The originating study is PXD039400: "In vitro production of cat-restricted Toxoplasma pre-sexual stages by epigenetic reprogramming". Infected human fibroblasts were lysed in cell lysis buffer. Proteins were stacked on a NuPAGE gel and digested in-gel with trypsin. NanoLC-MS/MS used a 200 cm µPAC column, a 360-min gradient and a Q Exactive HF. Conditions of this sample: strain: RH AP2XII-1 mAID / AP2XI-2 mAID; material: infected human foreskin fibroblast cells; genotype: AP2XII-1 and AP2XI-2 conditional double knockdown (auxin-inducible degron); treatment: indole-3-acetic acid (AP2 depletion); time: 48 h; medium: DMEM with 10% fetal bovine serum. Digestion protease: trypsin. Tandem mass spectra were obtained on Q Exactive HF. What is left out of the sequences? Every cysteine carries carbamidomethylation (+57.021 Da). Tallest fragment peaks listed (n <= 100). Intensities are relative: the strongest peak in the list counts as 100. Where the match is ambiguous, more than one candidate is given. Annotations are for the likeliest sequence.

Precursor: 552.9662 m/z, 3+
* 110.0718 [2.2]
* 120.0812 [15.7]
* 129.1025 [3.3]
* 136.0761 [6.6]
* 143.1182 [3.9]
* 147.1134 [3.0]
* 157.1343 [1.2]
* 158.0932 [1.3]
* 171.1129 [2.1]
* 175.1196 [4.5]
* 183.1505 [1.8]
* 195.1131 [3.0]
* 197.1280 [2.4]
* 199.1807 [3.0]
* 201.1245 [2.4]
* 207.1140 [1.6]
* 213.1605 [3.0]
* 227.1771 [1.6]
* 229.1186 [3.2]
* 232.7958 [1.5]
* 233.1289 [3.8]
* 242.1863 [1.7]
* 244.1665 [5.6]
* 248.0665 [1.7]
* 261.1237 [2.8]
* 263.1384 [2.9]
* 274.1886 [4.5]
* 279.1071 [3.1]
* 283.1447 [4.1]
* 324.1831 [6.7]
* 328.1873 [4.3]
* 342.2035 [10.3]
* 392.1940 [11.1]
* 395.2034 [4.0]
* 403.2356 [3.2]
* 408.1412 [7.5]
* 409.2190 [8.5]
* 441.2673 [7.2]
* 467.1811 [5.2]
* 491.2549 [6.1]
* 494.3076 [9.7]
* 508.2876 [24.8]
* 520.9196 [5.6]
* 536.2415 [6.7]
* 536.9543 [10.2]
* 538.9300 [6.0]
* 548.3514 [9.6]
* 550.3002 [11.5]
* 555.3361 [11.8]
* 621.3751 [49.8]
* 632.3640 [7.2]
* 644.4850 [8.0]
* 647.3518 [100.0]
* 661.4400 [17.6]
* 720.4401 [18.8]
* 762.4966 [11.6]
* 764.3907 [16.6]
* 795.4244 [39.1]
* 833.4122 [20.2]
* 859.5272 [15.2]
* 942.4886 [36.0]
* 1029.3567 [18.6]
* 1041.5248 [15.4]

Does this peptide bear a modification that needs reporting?
None.

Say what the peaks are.
175.1196,y1 +R
274.1886,y2 +V
403.2356,y3 +E
550.3002,y4 +F
647.3518,y5 +P
324.1831,y5(2+)
263.1384,b2 +VY
764.3907,b7
158.0932,y1-NH3
120.0812,imm(F)
136.0761,imm(Y)

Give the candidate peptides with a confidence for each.
  VYIGPYAFVPFEVR: 99%

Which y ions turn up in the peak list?
y1, y2, y3, y4 and y5.